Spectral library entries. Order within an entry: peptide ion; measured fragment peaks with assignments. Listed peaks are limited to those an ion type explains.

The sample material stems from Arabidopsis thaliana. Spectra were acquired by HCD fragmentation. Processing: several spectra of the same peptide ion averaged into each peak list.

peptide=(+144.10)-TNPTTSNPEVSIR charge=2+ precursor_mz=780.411
145.108  42% <whole tag>
158.092  12% <y1-NH3>
171.113  8% <int. PT-CO>
175.119  61% <y1>
199.108  17% <int. PT>
212.102  11% <int. NP>
218.162  100% <a1>
227.103  40% <int. PE>
246.157  60% <b1>
288.201  9% <y2>
326.171  17% <int. PEV>
332.206  19% <a2>
342.189  8% <b2-H2O>
360.201  50% <b2>
375.235  19% <y3>
413.202  9% <int. PEVS>
474.303  50% <y4>
683.370  10% <y6-NH3>
700.399  57% <y6>
797.419  10% <y7-NH3>
814.441  11% <y7>
860.424  11% <b7>
901.473  22% <y8>
1002.521  19% <y9>
1103.569  12% <y10>
1200.624  47% <y11>
1314.665  10% <y12>
Probability: 0.99

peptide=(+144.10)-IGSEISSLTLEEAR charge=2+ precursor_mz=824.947
145.109  100% <whole tag>
158.092  14% <y1-NH3>
175.119  37% <y1>
187.144  5% <int. LT-CO>
197.128  4% <int. LT-H2O>
215.139  7% <int. LT>
229.129  8% <y2-NH3>
230.198  13% <a1>
243.135  5% <int. EI>
246.156  46% <y2>
258.194  15% <b1>
315.215  17% <b2>
374.251  9% <a3>
375.199  12% <y3>
384.237  33% <b3-H2O>
402.246  12% <b3>
503.296  13% <a4>
513.280  13% <b4-H2O>
531.290  40% <b4>
616.373  5% <a5>
644.374  8% <b5>
718.374  6% <y6>
731.411  4% <b6>
800.429  7% <b7-H2O>
818.440  5% <b7>
918.491  6% <y8>
1005.524  13% <y9>
1118.599  9% <y10>
1391.700  8% <y13>
Probability: 0.99

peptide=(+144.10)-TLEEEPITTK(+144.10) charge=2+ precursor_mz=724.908
145.109  69% <whole tag>
183.148  15% <int. PI-CO>
187.144  4% <int. IT-CO>
211.144  7% <int. PI>
215.139  6% <int. IT>
218.161  65% <a1>
227.101  3% <int. EP>
241.082  4% <int. EE-H2O>
243.133  4% <int. LE>
246.156  58% <b1>
259.093  6% <int. EE>
291.214  100% <y1>
294.179  5% <int. PIT-H2O>
312.190  6% <int. PIT>
331.245  6% <a2>
359.241  16% <b2>
374.253  5% <y2-H2O>
392.261  54% <y2>
393.269  3% <y2 M+1>
460.286  11% <a3>
475.294  5% <y3-H2O>
488.282  34% <b3>
493.309  61% <y3>
589.329  6% <a4>
606.390  6% <y4>
617.326  26% <b4>
685.437  4% <y5-H2O>
703.445  50% <y5>
746.365  17% <b5>
832.488  4% <y6>
961.532  3% <y7>
Probability: 0.99

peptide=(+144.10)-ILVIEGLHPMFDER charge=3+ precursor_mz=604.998
110.071  100% <immonium H>
145.108  31% <whole tag>
158.091  7% <y1-NH3>
175.118  34% <y1>
185.164  7% <int. LV-CO>
201.105  12% <int. PM-CO>
213.159  5% <int. LV>
229.099  9% <int. PM>
230.198  5% <a1>
235.118  4% <int. HP>
258.193  12% <b1>
286.149  4% <y2-H2O>
287.134  5% <y2-NH3>
300.154  4% <int. IEG>
304.160  60% <y2>
371.276  29% <b2>
442.347  11% <a3>
470.344  42% <b3>
491.192  5% <int. PMFD>
566.254  4% <y4>
583.427  9% <b4>
697.292  6% <y5>
769.490  8% <b6>
794.346  24% <y6>
Probability: 0.99

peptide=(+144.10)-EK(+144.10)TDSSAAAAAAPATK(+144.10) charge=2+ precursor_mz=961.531
145.107  14% <whole tag>
169.096  7% <int. AP>
291.215  57% <y1>
374.251  13% <y2-H2O>
392.262  76% <y2>
463.300  19% <y3>
539.784  50% <b8(2+)>
542.341  10% <y4-H2O>
546.348  11% <b2>
560.352  100% <y4>
575.301  31% <b9(2+)>
610.823  8% <b10(2+)>
629.390  8% <b3-H2O>
631.389  19% <y5>
702.420  5% <y6>
762.422  31% <b4>
918.476  10% <b6-H2O>
936.485  5% <b6>
989.515  9% <b7-H2O>
1007.525  14% <b7>
1078.556  17% <b8>
1149.595  15% <b9>
1220.632  11% <b10>
Probability: 0.99

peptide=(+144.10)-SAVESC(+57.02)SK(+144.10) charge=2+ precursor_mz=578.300
145.109  87% <whole tag>
204.146  41% <a1>
229.116  7% <int. VE>
232.141  80% <b1>
275.184  27% <a2>
291.215  74% <y1>
303.178  95% <b2>
374.252  59% <a3>
378.246  100% <y2>
402.247  50% <b3>
531.288  23% <b4>
538.276  40% <y3>
600.311  7% <b5-H2O>
625.310  91% <y4>
736.341  28% <y5-H2O>
754.350  59% <y5>
853.420  20% <y6>
924.455  22% <y7>
Probability: 0.99